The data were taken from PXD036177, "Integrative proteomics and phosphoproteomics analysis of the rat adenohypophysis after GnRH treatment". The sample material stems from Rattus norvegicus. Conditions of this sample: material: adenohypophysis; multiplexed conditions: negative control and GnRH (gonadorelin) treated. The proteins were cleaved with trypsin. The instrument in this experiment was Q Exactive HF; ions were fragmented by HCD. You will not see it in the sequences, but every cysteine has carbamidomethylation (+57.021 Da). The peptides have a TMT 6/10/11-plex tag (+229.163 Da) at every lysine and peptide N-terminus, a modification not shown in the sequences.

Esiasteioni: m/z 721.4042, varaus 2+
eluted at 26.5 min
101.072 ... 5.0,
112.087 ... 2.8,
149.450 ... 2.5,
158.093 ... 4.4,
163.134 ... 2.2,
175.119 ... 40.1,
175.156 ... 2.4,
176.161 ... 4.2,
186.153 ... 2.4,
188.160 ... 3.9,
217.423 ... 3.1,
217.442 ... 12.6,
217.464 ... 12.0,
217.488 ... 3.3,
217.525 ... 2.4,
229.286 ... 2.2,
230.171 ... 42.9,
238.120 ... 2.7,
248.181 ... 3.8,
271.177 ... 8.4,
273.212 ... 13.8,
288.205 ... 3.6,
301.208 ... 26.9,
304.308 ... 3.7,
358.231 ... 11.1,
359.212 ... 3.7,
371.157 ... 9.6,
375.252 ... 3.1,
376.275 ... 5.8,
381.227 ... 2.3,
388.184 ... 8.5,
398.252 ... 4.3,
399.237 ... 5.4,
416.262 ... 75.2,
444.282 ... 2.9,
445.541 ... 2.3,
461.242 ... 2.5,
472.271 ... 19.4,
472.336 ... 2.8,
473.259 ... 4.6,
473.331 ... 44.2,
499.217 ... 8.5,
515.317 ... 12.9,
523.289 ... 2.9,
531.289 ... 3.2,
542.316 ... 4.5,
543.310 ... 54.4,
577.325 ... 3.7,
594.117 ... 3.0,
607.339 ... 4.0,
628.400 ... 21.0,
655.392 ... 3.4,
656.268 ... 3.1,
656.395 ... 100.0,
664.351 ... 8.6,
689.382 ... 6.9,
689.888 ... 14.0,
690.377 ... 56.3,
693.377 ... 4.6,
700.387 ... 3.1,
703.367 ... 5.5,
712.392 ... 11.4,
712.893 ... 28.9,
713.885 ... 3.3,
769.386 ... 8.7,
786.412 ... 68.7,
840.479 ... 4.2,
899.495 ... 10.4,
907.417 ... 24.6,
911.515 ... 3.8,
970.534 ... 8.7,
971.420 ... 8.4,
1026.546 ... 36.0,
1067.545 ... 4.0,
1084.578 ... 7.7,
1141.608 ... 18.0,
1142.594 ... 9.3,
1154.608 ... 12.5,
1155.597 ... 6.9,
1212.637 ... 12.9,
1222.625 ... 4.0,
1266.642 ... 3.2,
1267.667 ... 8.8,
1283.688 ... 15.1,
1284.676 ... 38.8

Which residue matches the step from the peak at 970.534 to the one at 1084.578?
The observed gap, 114.044, agrees with the residue mass of asparagine (N), 114.043.

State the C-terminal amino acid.
R, arginine.

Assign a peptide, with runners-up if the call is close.
AGNAIPSADQIR
How sure: secure

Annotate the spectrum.
101.072 immonium Q, 112.087 immonium R-NH3, 158.093 y(1)-NH3, 175.119 y(1), 230.171 intact tag, 271.177 y(2)-NH3, 273.212 a(1), 288.205 y(2), 301.208 b(1), 358.231 b(2), 371.157 int PSAD, 398.252 y(3)-H2O, 399.237 y(3)-NH3, 416.262 y(3), 444.282 a(3), 472.271 b(3), 499.217 int PSADQ, 515.317 a(4), 531.289 y(4), 543.310 b(4), 628.400 a(5), 656.395 b(5), 712.392 prec-H2O++, 712.893 prec-NH3++, 769.386 y(7)-NH3, 786.412 y(7), 840.479 b(7), 899.495 y(8), 911.515 b(8), 970.534 y(9), 1026.546 b(9), 1067.545 y(10)-NH3, 1084.578 y(10), 1141.608 y(11), 1154.608 b(10)

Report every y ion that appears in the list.
y1, y2, y3, y4, y7, y8, y9, y10 and y11.

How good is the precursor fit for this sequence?
The theoretical m/z is 721.4017, which gives an error of +3.5 ppm.

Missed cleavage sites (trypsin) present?
No site was missed.

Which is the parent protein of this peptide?
Protein ERGIC-53 (Lman1, Q62902), residues 78 to 89.